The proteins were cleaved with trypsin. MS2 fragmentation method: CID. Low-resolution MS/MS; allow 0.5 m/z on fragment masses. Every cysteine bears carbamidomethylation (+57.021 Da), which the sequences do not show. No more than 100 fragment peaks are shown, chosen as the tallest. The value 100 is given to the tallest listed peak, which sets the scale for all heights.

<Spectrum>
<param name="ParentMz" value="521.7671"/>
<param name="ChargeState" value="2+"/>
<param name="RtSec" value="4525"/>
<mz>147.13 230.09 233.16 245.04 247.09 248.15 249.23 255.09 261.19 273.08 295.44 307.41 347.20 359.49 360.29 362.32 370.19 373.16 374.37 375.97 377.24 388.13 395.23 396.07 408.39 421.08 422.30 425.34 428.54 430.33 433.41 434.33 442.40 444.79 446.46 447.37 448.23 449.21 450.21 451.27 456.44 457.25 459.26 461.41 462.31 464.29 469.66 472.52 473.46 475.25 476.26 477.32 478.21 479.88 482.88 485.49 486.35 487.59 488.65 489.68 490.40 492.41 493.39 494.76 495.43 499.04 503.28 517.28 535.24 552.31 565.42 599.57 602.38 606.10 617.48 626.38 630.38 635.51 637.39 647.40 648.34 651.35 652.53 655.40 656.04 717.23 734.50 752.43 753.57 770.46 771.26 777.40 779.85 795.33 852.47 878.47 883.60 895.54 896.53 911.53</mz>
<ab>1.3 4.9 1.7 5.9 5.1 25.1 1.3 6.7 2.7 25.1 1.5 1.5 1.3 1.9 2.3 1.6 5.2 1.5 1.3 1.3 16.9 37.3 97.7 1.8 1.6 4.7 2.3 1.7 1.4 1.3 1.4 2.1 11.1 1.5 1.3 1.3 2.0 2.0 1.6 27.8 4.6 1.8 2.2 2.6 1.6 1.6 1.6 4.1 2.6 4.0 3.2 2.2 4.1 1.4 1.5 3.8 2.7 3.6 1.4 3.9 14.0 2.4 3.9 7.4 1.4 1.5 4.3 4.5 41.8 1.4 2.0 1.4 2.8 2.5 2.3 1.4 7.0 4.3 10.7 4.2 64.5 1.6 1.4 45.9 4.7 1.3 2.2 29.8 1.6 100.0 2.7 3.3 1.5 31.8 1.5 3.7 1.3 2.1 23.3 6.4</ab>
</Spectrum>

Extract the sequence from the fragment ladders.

A precursor at m/z 521.7671 with charge 2+ means a neutral mass of 1041.520 Da.

We read the y series from the C-terminus, starting from water plus a proton (19.018):
y2 248.15: +229.13 = perhaps D + N, or K/Q + T (order unknown)
y3 395.23: +147.08 = F
y5 655.40: +260.17 = perhaps E + M, or F + L/I, or L/I + M(+15.99), or P + Y (order unknown)
y6 770.46: +115.06 = D
Between the last y ion and the whole peptide (MH+): 272.07 = unidentified residues

The b ions, taken from the N-terminus, build up from a proton (1.007):
b ion 273.08: +272.07 = unidentified residues
b ion 388.13: +115.05 = D
b ion 535.24: +147.11 = F
b ion 648.34: +113.10 = L/I
b ion 795.33: +146.99 = F
b ion 896.53: +101.20 = T
Taking water and the last b ion from MH+ leaves 127.99 = K/Q

Partial sequence: [gap 272.07]DFLFT(K/Q). L = Leu or Ile.

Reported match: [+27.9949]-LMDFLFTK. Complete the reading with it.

272.07: [+27.9949]-LM, 272.119 by calculation
Its calculated mass is 1041.521 Da, and the precursor gives 1041.520.

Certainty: 90%
Labelled peaks: 230.09 = y2-H2O, 248.15 = y2, 255.09 = b2-H2O, 273.08 = b2, 370.19 = b3-H2O, 377.24 = y3-H2O, 388.13 = b3, 395.23 = y3, 396.07 = y3 isotope, 442.40 = y7-H2O(2+), 451.27 = y7(2+), 490.40 = y4-H2O, 517.28 = b4-H2O, 535.24 = b4, 630.38 = b5-H2O, 637.39 = y5-H2O, 648.34 = b5, 655.40 = y5, 752.43 = y6-H2O, 753.57 = y6-H2O isotope, 770.46 = y6, 777.40 = b6-H2O, 795.33 = b6, 878.47 = b7-H2O, 896.53 = b7